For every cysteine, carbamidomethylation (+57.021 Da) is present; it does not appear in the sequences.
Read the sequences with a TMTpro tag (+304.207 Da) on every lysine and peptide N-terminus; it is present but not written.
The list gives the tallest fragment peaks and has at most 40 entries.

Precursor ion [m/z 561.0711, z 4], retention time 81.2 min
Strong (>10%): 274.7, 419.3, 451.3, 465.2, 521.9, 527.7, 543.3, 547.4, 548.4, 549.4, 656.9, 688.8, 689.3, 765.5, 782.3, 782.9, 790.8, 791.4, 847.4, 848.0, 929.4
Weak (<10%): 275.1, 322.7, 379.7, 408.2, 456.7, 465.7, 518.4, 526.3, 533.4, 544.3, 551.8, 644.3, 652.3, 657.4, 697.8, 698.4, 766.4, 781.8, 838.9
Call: NPQNGNPGPTLWLPK (prob. 0.90)
Modifications: only the fixed ones; Chemical formula: C90[13C]14H163N23[15N]4O27; Precursor error: -0.4 ppm; Intensity explained: 59%; Protein match: Probable cytochrome c oxidase subunit 2 (KY5_2141c, A0A291Q615); Residues: 185-199; Species: Streptomyces formicae; Measured neutral mass: 2240.255 Da
Ion assignments: 274.7 -> y2++, 379.7 -> b4++, 419.3 -> b1+, 451.3 -> y1+, 465.2 -> b6++, 533.4 -> b8-H2O++, 548.4 -> y2+, 549.4 -> y2+ isotope, 644.3 -> b3+, 656.9 -> y9++, 688.8 -> b11-H2O++, 697.8 -> b11++, 790.8 -> b12++, 847.4 -> y4+ or b13++, 929.4 -> b6+

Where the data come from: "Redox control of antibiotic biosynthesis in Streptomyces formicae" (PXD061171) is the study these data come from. Origin (species): Streptomyces formicae. Peptides were generated by digestion with trypsin. Instrument: Orbitrap Eclipse (fragmentation by CID). Fragment tolerance: 0.5 m/z.